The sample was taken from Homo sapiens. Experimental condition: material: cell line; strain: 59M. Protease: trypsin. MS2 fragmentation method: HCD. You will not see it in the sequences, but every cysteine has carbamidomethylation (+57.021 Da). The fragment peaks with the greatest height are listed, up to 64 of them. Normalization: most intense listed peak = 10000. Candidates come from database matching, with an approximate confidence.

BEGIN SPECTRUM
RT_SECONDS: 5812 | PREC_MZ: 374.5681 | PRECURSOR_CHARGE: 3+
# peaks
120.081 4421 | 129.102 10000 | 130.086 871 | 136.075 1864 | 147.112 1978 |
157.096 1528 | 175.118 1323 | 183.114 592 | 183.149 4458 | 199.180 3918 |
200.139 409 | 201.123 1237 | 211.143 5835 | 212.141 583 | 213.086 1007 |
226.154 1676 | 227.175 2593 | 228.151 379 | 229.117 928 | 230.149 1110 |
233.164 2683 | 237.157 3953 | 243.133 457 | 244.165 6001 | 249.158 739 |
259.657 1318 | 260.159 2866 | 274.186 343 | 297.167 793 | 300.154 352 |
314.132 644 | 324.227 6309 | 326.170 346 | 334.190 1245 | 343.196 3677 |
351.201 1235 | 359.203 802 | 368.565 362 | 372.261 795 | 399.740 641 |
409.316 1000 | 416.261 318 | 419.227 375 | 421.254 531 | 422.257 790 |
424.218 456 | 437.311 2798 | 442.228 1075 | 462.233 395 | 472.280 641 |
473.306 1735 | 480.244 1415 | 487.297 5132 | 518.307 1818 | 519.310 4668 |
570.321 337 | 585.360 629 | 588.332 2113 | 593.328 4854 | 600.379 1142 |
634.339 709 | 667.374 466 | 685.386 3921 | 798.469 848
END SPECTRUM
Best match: PLILPDTKPK
Confidence: almost certain, 99%
Lower-ranked matches: nothing close
Share of listed intensity explained: 60%; From protein: Glucocorticoid receptor (NR3C1, P04150); Protein positions: 247-256; Neutral mass: 1120.682 Da; Residues whose order the peaks leave open: P1-L2
Ions assigned:
- y1-H2O, 129.102
- y1-NH3, 130.086
- y1, 147.112
- a2, 183.149
- LI-CO internal, 199.180
- b2, 211.143
- PD internal, 213.086
- y2-H2O, 226.154
- LI internal, 227.175
- y4-H2O²⁺, 228.151
- TK internal, 230.149
- y4²⁺, 237.157
- y2, 244.165
- PDT internal, 314.132
- b3, 324.227
- LPD internal, 326.170
- y6-H2O²⁺, 334.190
- y6²⁺, 343.196
- precursor-H2O³⁺, 368.565
- y3, 372.261
- y7²⁺, 399.740
- a4, 409.316
- b4, 437.311
- PDTK internal, 442.228
- y4, 473.306
- y5-H2O, 570.321
- y5, 588.332
- y6-H2O, 667.374
- y6, 685.386
- y7, 798.469